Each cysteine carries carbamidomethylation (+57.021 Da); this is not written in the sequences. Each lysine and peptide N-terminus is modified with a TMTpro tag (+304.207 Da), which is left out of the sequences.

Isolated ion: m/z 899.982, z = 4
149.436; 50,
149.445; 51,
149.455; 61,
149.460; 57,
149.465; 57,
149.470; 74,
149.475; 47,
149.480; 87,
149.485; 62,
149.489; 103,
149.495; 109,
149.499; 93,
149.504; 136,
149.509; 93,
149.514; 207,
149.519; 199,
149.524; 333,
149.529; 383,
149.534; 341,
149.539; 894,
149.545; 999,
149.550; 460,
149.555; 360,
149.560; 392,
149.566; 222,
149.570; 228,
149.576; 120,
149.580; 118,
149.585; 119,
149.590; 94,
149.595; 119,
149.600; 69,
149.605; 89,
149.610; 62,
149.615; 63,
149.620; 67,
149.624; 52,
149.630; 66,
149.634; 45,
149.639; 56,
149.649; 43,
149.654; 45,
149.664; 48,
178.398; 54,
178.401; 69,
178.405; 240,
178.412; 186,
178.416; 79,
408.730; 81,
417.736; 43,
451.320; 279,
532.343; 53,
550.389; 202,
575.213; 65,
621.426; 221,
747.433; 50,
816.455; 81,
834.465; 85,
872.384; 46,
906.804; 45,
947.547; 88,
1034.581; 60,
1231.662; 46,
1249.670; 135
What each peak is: y1 (451.320), y2 (550.389), y3 (621.426), b2 (532.343), b4 (747.433), b5 (834.465), b6 (947.547), b7 (1034.581), b9 (1249.670), b5-H2O (816.455), b9-H2O (1231.662)
Candidates:
#1 NISQSISSQPM(+15.99)ESNPSIVLADETNLAVK, very likely
Elemental formula: C141[13C]14H260N36[15N]4O54S
Theoretical neutral mass: 3595.8900 Da
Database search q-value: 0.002
Protein's organism: Homo sapiens
Neutral mass: 3595.899 Da
Order not shown by the fragments: N1-I2, S3-Q4, S8-Q9, P10-L25

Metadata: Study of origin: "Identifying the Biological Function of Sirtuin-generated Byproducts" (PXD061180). Taxonomy: Homo sapiens. Sample details: strain: HCT116; material: cell lysate; extract: soluble fraction after 48-58 °C heat gradient; multiplexed treatments: water control, O-acetyl-ADP-ribose, ADP-ribose, nicotinamide, NAD, AMP (1 mM each). The proteins were cleaved with trypsin. Run on Orbitrap Fusion Lumos, fragmented with HCD.